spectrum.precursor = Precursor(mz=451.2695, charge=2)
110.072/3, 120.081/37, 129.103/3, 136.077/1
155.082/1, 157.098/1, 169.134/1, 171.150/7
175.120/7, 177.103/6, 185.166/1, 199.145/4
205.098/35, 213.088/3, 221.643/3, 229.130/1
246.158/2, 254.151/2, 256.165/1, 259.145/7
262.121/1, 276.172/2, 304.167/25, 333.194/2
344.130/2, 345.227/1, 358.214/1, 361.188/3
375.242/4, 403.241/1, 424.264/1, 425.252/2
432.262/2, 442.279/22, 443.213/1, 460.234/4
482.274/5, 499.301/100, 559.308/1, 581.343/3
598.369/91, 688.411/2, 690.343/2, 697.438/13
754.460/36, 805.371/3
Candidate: FGVVGPVAR
ID confidence: very high, 99%
Chemical formula: C42H68N12O10 | Precursor error: +7.0 ppm | Bond coverage: 8 of 8 | Protein match: Carbon monoxide-induced hydrogenase CooH, putative (DVU_2291, Q729Q8) | Location: 217-225 | Protein's organism: Nitratidesulfovibrio vulgaris | Precursor neutral mass: 900.524 Da | Stretches of unproven order: none
Identified fragments:
m/z 120.08: immonium F
m/z 129.10: int. GV-CO
m/z 155.08: int. GP
m/z 157.10: int. GV
m/z 171.15: int. VV-CO
m/z 175.12: y1
m/z 177.10: a2
m/z 199.15: int. VV
m/z 205.10: b2
m/z 221.64: y4++
m/z 229.13: y2-NH3
m/z 246.16: y2
m/z 254.15: int. VGP
m/z 256.17: int. GVV
m/z 276.17: a3
m/z 304.17: b3
m/z 345.23: y3
m/z 425.25: y4-NH3
m/z 442.28: y4
m/z 482.27: y5-NH3
m/z 499.30: y5
m/z 581.34: y6-NH3
m/z 598.37: y6
m/z 697.44: y7
m/z 754.46: y8

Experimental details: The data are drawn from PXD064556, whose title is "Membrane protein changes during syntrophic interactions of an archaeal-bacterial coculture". Species in the dataset: Nitratidesulfovibrio vulgaris str. Hildenborough and Methanococcus maripaludis S2. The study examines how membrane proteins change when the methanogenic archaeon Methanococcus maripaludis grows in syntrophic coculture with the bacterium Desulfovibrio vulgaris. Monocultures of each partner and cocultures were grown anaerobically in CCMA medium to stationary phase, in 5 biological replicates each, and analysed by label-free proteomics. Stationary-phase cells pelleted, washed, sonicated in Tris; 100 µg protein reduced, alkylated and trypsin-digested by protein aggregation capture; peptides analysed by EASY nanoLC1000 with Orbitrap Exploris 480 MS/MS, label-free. Experimental condition: material: whole cells; medium: CCMA medium, anaerobic, 37 °C; time: stationary phase. The digesting enzyme was trypsin. The fragmentation method was HCD, and the measurements were made on Orbitrap Exploris 480.